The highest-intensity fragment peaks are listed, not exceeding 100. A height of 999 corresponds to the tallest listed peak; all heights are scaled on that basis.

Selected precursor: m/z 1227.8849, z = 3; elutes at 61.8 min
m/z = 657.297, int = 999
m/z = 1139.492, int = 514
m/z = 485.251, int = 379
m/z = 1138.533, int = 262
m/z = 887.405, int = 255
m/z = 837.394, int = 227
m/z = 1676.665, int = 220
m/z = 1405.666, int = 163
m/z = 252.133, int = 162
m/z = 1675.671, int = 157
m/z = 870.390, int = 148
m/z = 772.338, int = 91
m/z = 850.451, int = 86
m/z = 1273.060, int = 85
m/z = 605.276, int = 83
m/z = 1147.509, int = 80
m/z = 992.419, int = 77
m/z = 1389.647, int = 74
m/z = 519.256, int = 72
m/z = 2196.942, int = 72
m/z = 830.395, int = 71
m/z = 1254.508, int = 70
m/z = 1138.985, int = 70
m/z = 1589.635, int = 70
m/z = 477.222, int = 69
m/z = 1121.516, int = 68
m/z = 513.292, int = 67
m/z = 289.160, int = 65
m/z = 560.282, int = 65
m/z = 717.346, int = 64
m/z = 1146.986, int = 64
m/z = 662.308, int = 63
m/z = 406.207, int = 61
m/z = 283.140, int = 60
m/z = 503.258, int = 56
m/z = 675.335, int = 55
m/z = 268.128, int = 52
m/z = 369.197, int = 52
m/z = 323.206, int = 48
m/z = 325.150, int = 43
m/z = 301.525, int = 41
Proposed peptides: {"GPQGHQGPAGPPGPP(+15.99)GPPGPPGVSGGGYDFGYDGDFYR": "30%"}
Measured neutral mass: 3680.633 Da
Peak assignments:
- internal GPP, 252.13
- internal GPP(+15.99), 268.13
- b3, 283.14
- internal GPP(+15.99)G, 325.15
- internal PGPPG, 406.21
- b5, 477.22
- y3, 485.25
- internal PPGPP(+15.99)G, 519.26
- b6, 605.28
- y5, 657.30
- b7, 662.31
- y6, 772.34
- b9, 830.40
- b10-NH3, 870.39
- b10, 887.41
- y8, 992.42
- b13-NH3, 1121.52
- b13, 1138.53
- y22^2+, 1138.99
- y9, 1139.49
- y10, 1254.51
- b16, 1405.67
- y15, 1675.67
- y15 M+1, 1676.67

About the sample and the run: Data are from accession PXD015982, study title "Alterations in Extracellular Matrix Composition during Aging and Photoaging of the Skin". The sample comes from Homo sapiens. Sample conditions: material: skin, hip; extract: insoluble ECM fraction (CNBr digest). Enzymatic digestion was performed using trypsin. Mass spectrometer used: LTQ Orbitrap Velos.